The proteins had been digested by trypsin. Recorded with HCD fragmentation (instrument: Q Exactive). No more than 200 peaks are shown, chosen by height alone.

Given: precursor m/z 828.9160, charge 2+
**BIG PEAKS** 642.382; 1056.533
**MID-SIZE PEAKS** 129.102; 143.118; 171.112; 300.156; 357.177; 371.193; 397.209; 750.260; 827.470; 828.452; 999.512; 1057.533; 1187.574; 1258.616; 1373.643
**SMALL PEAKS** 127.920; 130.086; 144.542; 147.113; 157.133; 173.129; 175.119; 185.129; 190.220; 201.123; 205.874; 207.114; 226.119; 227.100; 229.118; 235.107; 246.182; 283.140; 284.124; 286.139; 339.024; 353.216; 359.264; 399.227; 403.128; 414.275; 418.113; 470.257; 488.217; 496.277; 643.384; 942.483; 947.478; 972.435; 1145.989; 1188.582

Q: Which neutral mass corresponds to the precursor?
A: 1655.817 Da = 2 × (m/z − 1.00728).

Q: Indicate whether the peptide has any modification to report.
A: No, nothing to report.

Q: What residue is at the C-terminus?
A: Lysine [K].

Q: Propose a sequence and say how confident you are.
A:
1. VALDAMGGDNAPGEIVK, probability 99%

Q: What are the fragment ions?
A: 129.102 (y1-H2O); 130.086 (y1-NH3); 143.118 (a2); 147.113 (y1); 157.133 (internal AL-CO); 171.112 (b2); 185.129 (internal AL); 201.123 (internal LD-CO); 226.119 (internal APG); 229.118 (internal LD); 246.182 (y2); 283.140 (internal NAP); 284.124 (internal PGE); 300.156 (internal ALD); 359.264 (y3); 371.193 (internal ALDA); 397.209 (internal PGEI); 399.227 (b4); 470.257 (b5); 496.277 (internal PGEIV); 642.382 (y6); 643.384 (y6 M+1); 942.483 (y9); 999.512 (y10); 1056.533 (y11); 1057.533 (y11 M+1); 1187.574 (y12); 1188.582 (y12 M+1); 1258.616 (y13); 1373.643 (y14)